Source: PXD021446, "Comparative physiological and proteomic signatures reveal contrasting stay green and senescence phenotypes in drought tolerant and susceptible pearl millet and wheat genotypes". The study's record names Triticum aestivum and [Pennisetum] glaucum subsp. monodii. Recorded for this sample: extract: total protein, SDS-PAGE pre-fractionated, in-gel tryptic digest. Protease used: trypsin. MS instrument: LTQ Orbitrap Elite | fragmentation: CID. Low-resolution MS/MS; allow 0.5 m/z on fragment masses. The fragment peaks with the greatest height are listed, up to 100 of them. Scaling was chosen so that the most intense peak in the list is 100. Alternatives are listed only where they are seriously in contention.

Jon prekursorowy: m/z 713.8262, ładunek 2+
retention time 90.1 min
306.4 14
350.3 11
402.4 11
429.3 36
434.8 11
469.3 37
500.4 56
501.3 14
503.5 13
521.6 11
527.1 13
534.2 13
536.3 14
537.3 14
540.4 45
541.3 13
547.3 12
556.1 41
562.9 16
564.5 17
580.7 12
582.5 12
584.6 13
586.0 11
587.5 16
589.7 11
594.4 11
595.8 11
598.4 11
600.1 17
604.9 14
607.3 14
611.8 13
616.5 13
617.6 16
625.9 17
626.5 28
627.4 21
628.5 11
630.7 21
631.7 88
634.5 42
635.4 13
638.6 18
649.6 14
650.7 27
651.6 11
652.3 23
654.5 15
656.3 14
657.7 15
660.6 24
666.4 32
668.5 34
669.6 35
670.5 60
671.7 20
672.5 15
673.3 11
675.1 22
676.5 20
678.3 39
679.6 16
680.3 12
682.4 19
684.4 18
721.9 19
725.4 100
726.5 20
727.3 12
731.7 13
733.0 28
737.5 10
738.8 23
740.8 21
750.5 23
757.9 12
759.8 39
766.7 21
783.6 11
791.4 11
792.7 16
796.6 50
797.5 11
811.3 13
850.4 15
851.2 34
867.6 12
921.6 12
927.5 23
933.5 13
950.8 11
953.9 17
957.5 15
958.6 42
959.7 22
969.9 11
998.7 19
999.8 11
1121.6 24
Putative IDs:
1) [Acetyl]-SEVAAMAGQAYMR [high, 99%]
Monoisotopic mass: 1425.6381 Da
Precursor mass error: -0.2 ppm
Cleavages seen: 8 of 12
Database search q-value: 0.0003
Explained peaks: 429.3 -> b4, 469.3 -> y3, 500.4 -> b5, 501.3 -> b5 M+1, 540.4 -> y4, 541.3 -> y4 M+1, 668.5 -> y5, 725.4 -> y6, 726.5 -> y6 M+1, 796.6 -> y7, 797.5 -> y7 M+1, 927.5 -> y8, 958.6 -> b10, 959.7 -> b10 M+1, 998.7 -> y9, 999.8 -> y9 M+1, 1121.6 -> b11